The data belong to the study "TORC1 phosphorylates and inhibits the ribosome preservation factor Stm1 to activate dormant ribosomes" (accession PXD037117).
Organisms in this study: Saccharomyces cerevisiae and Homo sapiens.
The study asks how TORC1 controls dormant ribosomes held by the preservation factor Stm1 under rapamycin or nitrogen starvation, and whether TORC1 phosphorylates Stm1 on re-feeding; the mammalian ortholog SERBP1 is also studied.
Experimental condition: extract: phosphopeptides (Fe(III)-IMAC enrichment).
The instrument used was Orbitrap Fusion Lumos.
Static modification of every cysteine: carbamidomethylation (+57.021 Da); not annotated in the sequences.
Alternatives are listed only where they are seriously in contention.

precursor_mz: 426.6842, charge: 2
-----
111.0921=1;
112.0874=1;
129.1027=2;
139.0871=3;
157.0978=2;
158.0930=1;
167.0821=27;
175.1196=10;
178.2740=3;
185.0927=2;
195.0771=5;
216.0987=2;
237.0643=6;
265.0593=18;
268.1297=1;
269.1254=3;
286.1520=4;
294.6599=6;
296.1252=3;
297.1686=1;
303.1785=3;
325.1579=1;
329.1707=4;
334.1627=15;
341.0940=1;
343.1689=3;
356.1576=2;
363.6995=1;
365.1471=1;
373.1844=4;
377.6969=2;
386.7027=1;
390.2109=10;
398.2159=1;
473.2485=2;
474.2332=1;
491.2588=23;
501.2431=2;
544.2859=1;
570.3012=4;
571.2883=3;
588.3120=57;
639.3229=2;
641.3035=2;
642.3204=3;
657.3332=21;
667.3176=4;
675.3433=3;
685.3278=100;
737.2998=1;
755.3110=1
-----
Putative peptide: S(+79.97)PPTSQR
Est. probability: 70%
Competing matches: PS(+79.97)PTSQR - 25%
Precursor neutral mass: 851.354 Da
Explained peaks (best match): 175.1196 y1; 303.1785 y2; 390.2109 y3; 491.2588 y4; 588.3120 y5; 294.6599 y5^2+; 265.0593 b2; 158.0930 y1-NH3; 286.1520 y2-NH3; 373.1844 y3-NH3; 473.2485 y4-H2O; 474.2332 y4-NH3; 570.3012 y5-H2O; 571.2883 y5-NH3; 167.0821 b2-H3PO4; 237.0643 a2; 377.6969 precursor-H3PO4^2+; 216.0987 int SQ; 112.0874 immonium R-NH3